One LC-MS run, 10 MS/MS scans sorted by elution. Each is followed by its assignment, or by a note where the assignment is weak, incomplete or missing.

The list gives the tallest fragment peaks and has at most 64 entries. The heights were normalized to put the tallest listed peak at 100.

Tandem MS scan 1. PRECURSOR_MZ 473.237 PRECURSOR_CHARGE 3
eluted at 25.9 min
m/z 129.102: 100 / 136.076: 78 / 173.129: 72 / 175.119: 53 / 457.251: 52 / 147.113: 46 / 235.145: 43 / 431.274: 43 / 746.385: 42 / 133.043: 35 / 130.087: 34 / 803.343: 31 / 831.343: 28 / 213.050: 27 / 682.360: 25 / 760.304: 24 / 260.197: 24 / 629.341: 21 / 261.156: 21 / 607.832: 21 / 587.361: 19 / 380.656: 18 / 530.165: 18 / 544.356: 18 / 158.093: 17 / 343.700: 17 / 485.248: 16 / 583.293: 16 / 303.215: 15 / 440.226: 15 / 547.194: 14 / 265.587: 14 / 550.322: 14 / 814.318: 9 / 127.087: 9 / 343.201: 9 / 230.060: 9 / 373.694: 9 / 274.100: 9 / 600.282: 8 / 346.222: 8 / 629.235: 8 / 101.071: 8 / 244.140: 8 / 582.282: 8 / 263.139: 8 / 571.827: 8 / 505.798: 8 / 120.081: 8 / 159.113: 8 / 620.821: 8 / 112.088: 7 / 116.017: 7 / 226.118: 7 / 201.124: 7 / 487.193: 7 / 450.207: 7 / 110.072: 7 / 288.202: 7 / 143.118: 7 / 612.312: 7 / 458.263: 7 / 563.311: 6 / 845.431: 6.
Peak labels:
175.119 y1 +R
346.222 y2 +K[Carbamyl]
587.361 y4 +LQ
571.827 y9²⁺
629.341 y10²⁺ +D
547.194 b4
274.100 b4²⁺
760.304 b6 +VN
380.656 b6²⁺
831.343 b7 +A
158.093 y1-NH3
457.251 y3-NH3
505.798 y8-NH3²⁺
563.311 y9-NH3²⁺
620.821 y10-NH3²⁺
530.165 b4-NH3
265.587 b4-NH3²⁺
629.235 b5-NH3
814.318 b7-NH3
133.043 a1
803.343 a7
485.248 int(DRVN)
101.071 imm(Q)
112.088 imm(R-NH3)
Top hit: C[Carbamidomethyl]DDRVNALQK[Carbamyl]R
Confidence in the match: 70%
Runners-up: -

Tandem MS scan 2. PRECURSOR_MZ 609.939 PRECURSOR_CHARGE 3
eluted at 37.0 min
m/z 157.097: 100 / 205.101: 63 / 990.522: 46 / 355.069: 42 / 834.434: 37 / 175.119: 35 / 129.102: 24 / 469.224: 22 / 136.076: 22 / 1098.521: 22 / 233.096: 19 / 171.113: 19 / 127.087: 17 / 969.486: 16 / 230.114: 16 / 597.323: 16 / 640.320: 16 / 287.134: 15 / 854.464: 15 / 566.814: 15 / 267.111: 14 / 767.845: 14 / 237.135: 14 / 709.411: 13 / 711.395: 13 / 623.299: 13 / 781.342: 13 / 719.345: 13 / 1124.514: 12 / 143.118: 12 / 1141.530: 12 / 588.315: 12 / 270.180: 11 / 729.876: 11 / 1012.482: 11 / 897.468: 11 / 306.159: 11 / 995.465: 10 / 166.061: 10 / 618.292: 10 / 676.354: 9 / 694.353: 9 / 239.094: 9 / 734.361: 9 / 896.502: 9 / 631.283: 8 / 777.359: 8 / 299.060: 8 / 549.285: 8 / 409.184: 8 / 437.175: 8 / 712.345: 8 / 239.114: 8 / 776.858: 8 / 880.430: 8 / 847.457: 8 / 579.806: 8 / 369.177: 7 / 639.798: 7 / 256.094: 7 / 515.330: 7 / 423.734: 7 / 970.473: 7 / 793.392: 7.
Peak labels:
175.119 y1 +R
306.159 y2 +M
469.224 y3 +Y
640.320 y4 +K[Carbamyl]
897.468 y7 +SGI
1012.482 y8 +D
1141.530 y9 +E
639.798 y10²⁺ +H
233.096 b2 +TM
623.299 y4-NH3
793.392 y6-NH3
880.430 y7-NH3
995.465 y8-NH3
1124.514 y9-NH3
631.283 y10-NH3²⁺
205.101 a2
136.076 imm(Y)
Top hit: TMESTHEDSGIK[Carbamyl]YMR
Confidence in the match: 85%
Runners-up: -
Theoretical neutral mass: 1826.7927 Da | Intensity explained: 29% | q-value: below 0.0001

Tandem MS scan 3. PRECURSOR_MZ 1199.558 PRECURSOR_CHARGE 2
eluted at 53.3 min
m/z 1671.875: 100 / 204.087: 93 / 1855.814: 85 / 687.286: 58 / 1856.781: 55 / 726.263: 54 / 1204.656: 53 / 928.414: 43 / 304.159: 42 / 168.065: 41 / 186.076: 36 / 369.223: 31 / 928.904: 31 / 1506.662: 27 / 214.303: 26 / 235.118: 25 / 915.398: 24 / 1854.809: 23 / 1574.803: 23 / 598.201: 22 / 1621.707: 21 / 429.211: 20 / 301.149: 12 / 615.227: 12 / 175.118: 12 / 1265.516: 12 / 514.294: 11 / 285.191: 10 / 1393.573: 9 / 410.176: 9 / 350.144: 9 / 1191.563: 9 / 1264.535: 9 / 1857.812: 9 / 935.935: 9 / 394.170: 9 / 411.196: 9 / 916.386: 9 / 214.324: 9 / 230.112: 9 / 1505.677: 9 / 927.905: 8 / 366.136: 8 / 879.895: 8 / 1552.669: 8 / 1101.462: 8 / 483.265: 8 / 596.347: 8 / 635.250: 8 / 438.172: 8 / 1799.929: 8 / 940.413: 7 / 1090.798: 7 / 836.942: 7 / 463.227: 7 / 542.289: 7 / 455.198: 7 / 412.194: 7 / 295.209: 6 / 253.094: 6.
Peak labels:
175.118 y1 +R
304.159 y2 +E
687.286 y5 +HMD
915.398 y7 +ID
1101.462 y9 +AD
1264.535 y10 +Y
1505.677 y12 +IQ
1854.809 y15 +PHD
927.905 y15²⁺
230.112 b2 +TQ
301.149 b3 +A
429.211 b5 +AG
542.289 b6 +I
411.196 b5-H2O
514.294 a6
928.414 y15²⁺ isotope
1855.814 y15 isotope
Top hit: TQAAGIPHDIQYADIDHMDER isolated at M+2
Confidence in the match: 98%
Runners-up: -
Theoretical neutral mass: 2395.0863 Da | Intensity explained: 31% | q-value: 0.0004

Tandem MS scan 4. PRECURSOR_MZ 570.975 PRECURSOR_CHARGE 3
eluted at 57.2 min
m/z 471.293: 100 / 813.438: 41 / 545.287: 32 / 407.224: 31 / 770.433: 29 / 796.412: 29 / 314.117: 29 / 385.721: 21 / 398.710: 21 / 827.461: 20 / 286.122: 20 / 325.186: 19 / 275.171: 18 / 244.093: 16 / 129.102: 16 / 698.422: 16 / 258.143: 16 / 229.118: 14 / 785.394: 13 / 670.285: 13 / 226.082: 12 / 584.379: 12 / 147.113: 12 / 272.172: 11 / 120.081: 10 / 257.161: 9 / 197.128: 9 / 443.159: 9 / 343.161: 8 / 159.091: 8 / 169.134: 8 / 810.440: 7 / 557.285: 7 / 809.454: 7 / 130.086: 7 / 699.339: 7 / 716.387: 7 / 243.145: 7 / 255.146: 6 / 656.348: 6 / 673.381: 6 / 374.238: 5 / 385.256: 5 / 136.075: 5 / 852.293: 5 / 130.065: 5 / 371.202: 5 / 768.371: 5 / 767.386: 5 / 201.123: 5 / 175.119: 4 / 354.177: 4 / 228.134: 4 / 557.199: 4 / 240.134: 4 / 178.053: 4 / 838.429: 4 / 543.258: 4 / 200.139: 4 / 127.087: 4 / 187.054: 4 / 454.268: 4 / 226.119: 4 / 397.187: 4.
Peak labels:
175.119 y1 +R
272.172 y2 +P
385.256 y3 +I
545.287 y4 +C[Carbamidomethyl]
716.387 y5 +K[Carbamyl]
813.438 y6 +P
407.224 y6²⁺
243.145 b2 +NK
371.202 b3 +Q
557.285 b4 +W
656.348 b5 +V
785.394 b6 +E
255.146 y2-NH3
796.412 y6-NH3
398.710 y6-NH3²⁺
226.119 b2-NH3
354.177 b3-NH3
767.386 b6-H2O
768.371 b6-NH3
543.258 int(QWVE)
159.091 imm(W)
Top hit: NKQWVEIPK[Carbamyl]C[Carbamidomethyl]IPR
Confidence in the match: 90%
Runners-up: -
Theoretical neutral mass: 1709.9035 Da | Intensity explained: 32% | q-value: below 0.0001

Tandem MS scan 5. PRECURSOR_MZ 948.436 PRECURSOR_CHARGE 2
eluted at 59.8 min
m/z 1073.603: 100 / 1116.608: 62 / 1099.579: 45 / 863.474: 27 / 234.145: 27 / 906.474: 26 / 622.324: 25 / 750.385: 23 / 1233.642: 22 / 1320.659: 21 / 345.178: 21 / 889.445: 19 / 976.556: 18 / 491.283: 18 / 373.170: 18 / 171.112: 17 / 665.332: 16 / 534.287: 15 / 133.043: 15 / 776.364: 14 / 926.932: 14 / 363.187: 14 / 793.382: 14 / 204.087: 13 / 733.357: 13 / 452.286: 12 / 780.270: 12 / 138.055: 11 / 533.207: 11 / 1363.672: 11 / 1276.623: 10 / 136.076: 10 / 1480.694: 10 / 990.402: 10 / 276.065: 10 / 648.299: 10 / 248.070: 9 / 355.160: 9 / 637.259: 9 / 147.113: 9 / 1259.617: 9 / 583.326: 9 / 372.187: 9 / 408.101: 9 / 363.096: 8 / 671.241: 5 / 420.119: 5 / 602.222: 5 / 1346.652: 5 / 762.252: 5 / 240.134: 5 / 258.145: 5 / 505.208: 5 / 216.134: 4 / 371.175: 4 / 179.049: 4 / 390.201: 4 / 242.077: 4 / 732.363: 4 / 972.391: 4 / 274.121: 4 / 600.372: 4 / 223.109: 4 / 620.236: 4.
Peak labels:
147.113 y1 +K
234.145 y2 +S
363.187 y3 +E
534.287 y4 +K[Carbamyl]
665.332 y5 +M
793.382 y6 +Q
906.474 y7 +L
1116.608 y9 +PI
1276.623 y10 +C[Carbamidomethyl]
1363.672 y11 +S
171.112 b2 +LG
258.145 b3 +S
373.170 b4 +D
533.207 b5 +C[Carbamidomethyl]
620.236 b6 +S
780.270 b7 +C[Carbamidomethyl]
990.402 b9 +PI
216.134 y2-H2O
345.178 y3-H2O
648.299 y5-NH3
776.364 y6-NH3
889.445 y7-NH3
1099.579 y9-NH3
1259.617 y10-NH3
1346.652 y11-NH3
240.134 b3-H2O
355.160 b4-H2O
602.222 b6-H2O
762.252 b7-H2O
972.391 b9-H2O
505.208 a5
248.070 int(C[Carbamidomethyl]S)
276.065 int(DC[Carbamidomethyl])
363.096 int(SDC[Carbamidomethyl])
371.175 int(C[Carbamidomethyl]PI)
408.101 int(C[Carbamidomethyl]SC[Carbamidomethyl])
420.119 int(GSDC[Carbamidomethyl])
452.286 int(PILQ)
583.326 int(PILQM)
133.043 imm(C(cam))
Top hit: LGSDC[Carbamidomethyl]SC[Carbamidomethyl]PILQMK[Carbamyl]ESK
Confidence in the match: 90%
Runners-up: -
Theoretical neutral mass: 1894.8587 Da | Intensity explained: 58% | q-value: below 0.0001

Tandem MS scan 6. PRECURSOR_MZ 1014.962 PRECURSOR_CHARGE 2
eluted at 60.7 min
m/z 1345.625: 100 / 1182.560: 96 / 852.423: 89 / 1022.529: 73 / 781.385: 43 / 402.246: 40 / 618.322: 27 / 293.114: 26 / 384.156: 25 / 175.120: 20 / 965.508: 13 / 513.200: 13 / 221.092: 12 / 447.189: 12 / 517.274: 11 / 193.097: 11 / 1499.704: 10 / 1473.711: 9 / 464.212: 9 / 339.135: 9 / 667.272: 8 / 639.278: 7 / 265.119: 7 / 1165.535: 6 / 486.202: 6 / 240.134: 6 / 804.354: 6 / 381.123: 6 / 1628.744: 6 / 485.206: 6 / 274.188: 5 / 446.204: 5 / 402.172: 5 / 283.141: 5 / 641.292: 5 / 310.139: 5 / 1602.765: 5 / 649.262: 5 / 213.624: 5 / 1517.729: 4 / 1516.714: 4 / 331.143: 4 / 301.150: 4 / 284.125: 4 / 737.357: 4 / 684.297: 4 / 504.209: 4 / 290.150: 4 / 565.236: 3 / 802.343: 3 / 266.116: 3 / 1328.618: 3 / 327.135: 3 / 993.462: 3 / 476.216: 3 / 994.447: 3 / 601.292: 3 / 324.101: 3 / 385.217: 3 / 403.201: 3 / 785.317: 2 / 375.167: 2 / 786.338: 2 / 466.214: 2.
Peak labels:
175.120 y1 +R
274.188 y2 +V
402.246 y3 +Q
517.274 y4 +D
618.322 y5 +T
781.385 y6 +Y
852.423 y7 +A
965.508 y8 +I
1022.529 y9 +G
1182.560 y10 +C[Carbamidomethyl]
1345.625 y11 +Y
1516.714 y12 +K[Carbamyl]
221.092 b2 +GY
384.156 b3 +Y
513.200 b4 +E
684.297 b5 +K[Carbamyl]
385.217 y3-NH3
601.292 y5-NH3
1165.535 y10-NH3
1499.704 y12-NH3
1628.744 y13-NH3
667.272 b5-NH3
193.097 a2
485.206 a4
265.119 int(YT)
283.141 int(EK[Carbamyl]-H2O)
293.114 int(YE)
301.150 int(EK[Carbamyl])
324.101 int(YC[Carbamidomethyl])
327.135 int(YY)
331.143 int(C[Carbamidomethyl]GI)
381.123 int(YC[Carbamidomethyl]G)
446.204 int(YEK[Carbamyl]-H2O)
464.212 int(YEK[Carbamyl])
1517.729 y12 isotope
Top hit: GYYEK[Carbamyl]YC[Carbamidomethyl]GIAYTDQVR
Confidence in the match: 90%
Runners-up: -
Theoretical neutral mass: 2027.9047 Da | Intensity explained: 84% | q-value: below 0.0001

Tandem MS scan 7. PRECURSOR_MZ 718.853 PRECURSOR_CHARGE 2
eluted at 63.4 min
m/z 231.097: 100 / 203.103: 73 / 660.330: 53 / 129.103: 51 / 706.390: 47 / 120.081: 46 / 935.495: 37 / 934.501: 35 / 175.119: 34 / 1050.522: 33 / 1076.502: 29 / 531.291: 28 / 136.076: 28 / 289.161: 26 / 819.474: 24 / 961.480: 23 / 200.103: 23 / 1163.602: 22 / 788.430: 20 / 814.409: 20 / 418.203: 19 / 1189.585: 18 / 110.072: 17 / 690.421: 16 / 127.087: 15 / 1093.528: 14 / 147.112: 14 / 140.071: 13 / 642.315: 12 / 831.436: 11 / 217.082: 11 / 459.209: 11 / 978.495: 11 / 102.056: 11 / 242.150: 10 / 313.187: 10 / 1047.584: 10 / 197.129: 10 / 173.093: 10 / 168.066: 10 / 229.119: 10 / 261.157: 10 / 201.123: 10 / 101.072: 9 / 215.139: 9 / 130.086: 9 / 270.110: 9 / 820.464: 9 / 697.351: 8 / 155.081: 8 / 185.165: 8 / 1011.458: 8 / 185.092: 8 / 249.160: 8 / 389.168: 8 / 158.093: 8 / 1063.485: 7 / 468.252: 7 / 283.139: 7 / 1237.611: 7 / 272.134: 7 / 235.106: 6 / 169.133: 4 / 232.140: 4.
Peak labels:
175.119 y1 +R
289.161 y2 +N
418.203 y3 +E
531.291 y4 +L
660.330 y5 +E
831.436 y6 +K[Carbamyl]
978.495 y7 +F
1093.528 y8 +D
231.097 b2 +TE
459.209 b4 +LD
158.093 y1-NH3
272.134 y2-NH3
642.315 y5-H2O
814.409 y6-NH3
961.480 y7-NH3
1076.502 y8-NH3
1189.585 y9-NH3
203.103 a2
201.123 int(LD-CO)
229.119 int(LD)
102.056 imm(E)
120.081 imm(F)
Top hit: TELDFK[Carbamyl]ELENR
Confidence in the match: 85%
Runners-up: -
Theoretical neutral mass: 1435.6943 Da | Intensity explained: 48% | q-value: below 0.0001

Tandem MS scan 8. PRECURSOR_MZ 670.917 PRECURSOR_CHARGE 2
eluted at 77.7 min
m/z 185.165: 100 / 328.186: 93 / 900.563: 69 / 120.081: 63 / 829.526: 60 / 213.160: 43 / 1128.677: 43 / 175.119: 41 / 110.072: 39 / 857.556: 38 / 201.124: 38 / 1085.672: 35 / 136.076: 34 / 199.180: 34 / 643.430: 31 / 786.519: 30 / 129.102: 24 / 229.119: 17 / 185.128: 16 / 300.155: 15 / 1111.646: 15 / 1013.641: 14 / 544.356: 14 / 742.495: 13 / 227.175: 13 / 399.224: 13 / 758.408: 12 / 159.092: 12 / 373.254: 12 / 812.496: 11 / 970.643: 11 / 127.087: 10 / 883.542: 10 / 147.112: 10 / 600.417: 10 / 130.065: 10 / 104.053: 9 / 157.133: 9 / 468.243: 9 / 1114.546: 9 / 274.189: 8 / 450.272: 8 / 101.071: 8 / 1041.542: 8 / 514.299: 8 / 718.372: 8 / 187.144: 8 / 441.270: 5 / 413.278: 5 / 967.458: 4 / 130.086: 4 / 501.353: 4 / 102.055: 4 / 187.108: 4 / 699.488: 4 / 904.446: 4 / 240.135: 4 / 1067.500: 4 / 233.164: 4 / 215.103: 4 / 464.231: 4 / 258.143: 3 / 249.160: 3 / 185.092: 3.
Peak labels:
175.119 y1 +R
274.189 y2 +V
373.254 y3 +V
544.356 y4 +K[Carbamyl]
643.430 y5 +V
742.495 y6 +V
829.526 y7 +S
900.563 y8 +A
1013.641 y9 +I
1128.677 y10 +D
213.160 b2 +LV
328.186 b3 +D
441.270 b4 +I
812.496 y7-NH3
883.542 y8-NH3
1111.646 y10-NH3
185.165 a2
413.278 a4
157.133 int(IA-CO)
185.128 int(IA)
187.108 int(SV)
201.124 int(DI-CO)
215.103 int(VD)
229.119 int(DI)
240.135 int(ASV-H2O)
258.143 int(ASV)
300.155 int(DIA)
399.224 int(VDIA)
Top hit: LVDIASVVK[Carbamyl]VVR
Confidence in the match: 90%
Runners-up: -
Theoretical neutral mass: 1339.8187 Da | Intensity explained: 59% | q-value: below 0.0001

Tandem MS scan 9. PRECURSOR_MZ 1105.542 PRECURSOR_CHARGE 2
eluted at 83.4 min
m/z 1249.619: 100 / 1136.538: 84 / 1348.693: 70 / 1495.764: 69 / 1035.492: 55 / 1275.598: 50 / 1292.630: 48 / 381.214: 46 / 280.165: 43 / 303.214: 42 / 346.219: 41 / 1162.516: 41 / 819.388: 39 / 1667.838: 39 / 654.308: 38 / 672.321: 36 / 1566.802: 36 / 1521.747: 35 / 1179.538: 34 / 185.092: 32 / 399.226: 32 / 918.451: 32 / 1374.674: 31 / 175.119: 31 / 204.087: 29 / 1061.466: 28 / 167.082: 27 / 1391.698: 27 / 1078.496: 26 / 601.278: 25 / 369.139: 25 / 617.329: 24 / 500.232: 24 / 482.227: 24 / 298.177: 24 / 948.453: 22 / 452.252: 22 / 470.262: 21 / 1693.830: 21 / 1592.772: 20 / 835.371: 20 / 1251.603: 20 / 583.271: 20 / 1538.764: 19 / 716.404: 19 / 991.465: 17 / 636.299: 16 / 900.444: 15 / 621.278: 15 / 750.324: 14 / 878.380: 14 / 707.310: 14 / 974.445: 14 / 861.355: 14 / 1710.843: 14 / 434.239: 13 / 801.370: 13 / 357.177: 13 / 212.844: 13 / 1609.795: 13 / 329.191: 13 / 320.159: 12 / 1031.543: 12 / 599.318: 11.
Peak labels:
175.119 y1 +R
750.324 y5
878.380 y6 +Q
991.465 y7 +L
1078.496 y8 +S
1179.538 y9 +T
1292.630 y10 +L
1391.698 y11 +V
1538.764 y12 +F
1609.795 y13 +A
1710.843 y14 +T
500.232 b5
601.278 b6 +T
672.321 b7 +A
819.388 b8 +F
918.451 b9 +V
1031.543 b10 +L
861.355 y6-NH3
974.445 y7-NH3
1061.466 y8-NH3
1162.516 y9-NH3
1275.598 y10-NH3
1374.674 y11-NH3
1521.747 y12-NH3
1592.772 y13-NH3
1693.830 y14-NH3
369.139 b4-H2O
482.227 b5-H2O
583.271 b6-H2O
654.308 b7-H2O
801.370 b8-H2O
900.444 b9-H2O
167.082 int(PS-H2O)
185.092 int(PS)
280.165 int(PSL-H2O)
298.177 int(PSL)
320.159 int(TAF)
399.226 int(PSLT)
470.262 int(PSLTA)
617.329 int(PSLTAF)
Top hit: SDPSLTAFVLTSLQE[Carbamidomethyl]C[Carbamidomethyl]TQR
Confidence in the match: 25%
Runners-up: -

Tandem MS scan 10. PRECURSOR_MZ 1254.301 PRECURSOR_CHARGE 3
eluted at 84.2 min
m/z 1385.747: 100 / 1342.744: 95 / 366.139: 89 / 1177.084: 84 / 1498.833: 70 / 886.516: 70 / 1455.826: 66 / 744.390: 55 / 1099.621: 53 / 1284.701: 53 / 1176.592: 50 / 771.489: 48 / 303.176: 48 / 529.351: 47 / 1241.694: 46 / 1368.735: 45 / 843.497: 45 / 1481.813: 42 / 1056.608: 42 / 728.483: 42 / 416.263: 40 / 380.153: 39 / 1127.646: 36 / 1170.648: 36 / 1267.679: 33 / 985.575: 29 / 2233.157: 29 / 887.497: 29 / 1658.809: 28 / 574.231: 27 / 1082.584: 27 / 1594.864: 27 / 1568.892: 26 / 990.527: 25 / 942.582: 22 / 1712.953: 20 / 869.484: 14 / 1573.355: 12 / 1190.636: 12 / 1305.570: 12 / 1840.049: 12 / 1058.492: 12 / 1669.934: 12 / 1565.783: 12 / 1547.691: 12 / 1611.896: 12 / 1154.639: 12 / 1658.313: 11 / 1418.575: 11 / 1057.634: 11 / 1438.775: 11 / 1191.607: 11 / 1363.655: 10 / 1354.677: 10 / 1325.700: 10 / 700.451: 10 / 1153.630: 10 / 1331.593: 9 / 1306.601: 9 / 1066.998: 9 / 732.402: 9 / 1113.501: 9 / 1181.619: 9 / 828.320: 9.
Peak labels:
303.176 y2 +QR
416.263 y3 +I
529.351 y4 +L
700.451 y5 +K[Carbamyl]
771.489 y6 +A
886.516 y7 +D
985.575 y8 +V
1099.621 y9 +N
1170.648 y10 +A
1284.701 y11 +N
1385.747 y12 +T
1498.833 y13 +L
1611.896 y14 +I
1712.953 y15 +T
574.231 b6
1418.575 b15
869.484 y7-NH3
1082.584 y9-NH3
1153.630 y10-NH3
1267.679 y11-NH3
1368.735 y12-NH3
1481.813 y13-NH3
1594.864 y14-NH3
828.320 b10-H2O
1066.998 b22-NH3²⁺
1154.639 y10-NH3 isotope
Top hit: DLGC[Carbamidomethyl]GAGGGTNSEEIFKNAGLTILTNANVDAK[Carbamyl]LIQR
Confidence in the match: 40%
Runners-up: -

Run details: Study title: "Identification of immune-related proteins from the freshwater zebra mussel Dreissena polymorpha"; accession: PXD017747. Organism(s): Dreissena polymorpha. Peptides were generated by digestion with trypsin. Data were collected on Q Exactive HF.